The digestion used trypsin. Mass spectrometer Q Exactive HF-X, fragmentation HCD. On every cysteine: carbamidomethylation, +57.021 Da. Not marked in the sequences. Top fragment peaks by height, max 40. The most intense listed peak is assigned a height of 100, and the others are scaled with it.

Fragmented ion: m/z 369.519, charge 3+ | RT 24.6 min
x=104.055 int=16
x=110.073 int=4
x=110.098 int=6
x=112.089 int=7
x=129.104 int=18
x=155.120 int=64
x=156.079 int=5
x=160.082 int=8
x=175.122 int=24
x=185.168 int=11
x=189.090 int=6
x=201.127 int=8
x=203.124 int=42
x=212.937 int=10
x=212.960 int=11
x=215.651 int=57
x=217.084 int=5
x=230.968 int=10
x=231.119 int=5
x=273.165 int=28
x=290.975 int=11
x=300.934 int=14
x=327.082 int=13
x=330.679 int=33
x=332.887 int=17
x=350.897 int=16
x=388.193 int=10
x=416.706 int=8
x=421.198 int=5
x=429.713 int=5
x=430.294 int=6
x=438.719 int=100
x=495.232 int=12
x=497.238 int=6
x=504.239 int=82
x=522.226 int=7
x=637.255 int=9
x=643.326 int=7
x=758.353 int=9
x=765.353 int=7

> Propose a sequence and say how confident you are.
VMTDDDVRR, 0.99

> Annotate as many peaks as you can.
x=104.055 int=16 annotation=imm(M)
x=110.073 int=4 annotation=?
x=110.098 int=6 annotation=?
x=112.089 int=7 annotation=imm(R-NH3)
x=129.104 int=18 annotation=?
x=155.120 int=64 annotation=?
x=156.079 int=5 annotation=?
x=160.082 int=8 annotation=?
x=175.122 int=24 annotation=y(1)
x=185.168 int=11 annotation=?
x=189.090 int=6 annotation=int TD-CO
x=201.127 int=8 annotation=?
x=203.124 int=42 annotation=a(2)
x=212.937 int=10 annotation=?
x=212.960 int=11 annotation=?
x=215.651 int=57 annotation=y(3)++
x=217.084 int=5 annotation=int TD
x=230.968 int=10 annotation=?
x=231.119 int=5 annotation=b(2)
x=273.165 int=28 annotation=y(4)++
x=290.975 int=11 annotation=?
x=300.934 int=14 annotation=?
x=327.082 int=13 annotation=?
x=330.679 int=33 annotation=y(5)++
x=332.887 int=17 annotation=?
x=350.897 int=16 annotation=?
x=388.193 int=10 annotation=y(6)++
x=416.706 int=8 annotation=?
x=421.198 int=5 annotation=?
x=429.713 int=5 annotation=y(7)-H2O++
x=430.294 int=6 annotation=y(3)
x=438.719 int=100 annotation=y(7)++
x=495.232 int=12 annotation=y(8)-H2O++
x=497.238 int=6 annotation=?
x=504.239 int=82 annotation=y(8)++
x=522.226 int=7 annotation=?
x=637.255 int=9 annotation=?
x=643.326 int=7 annotation=y(5)-NH3
x=758.353 int=9 annotation=y(6)-NH3
x=765.353 int=7 annotation=?

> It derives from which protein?
MerR family transcriptional regulator (CKN69_07910, A0A2R7ZZG1, Carnobacterium divergens), residues 95 to 103 (not unique: other genes encoding it, 2).

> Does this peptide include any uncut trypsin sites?
1: after R8.

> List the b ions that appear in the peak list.
b2.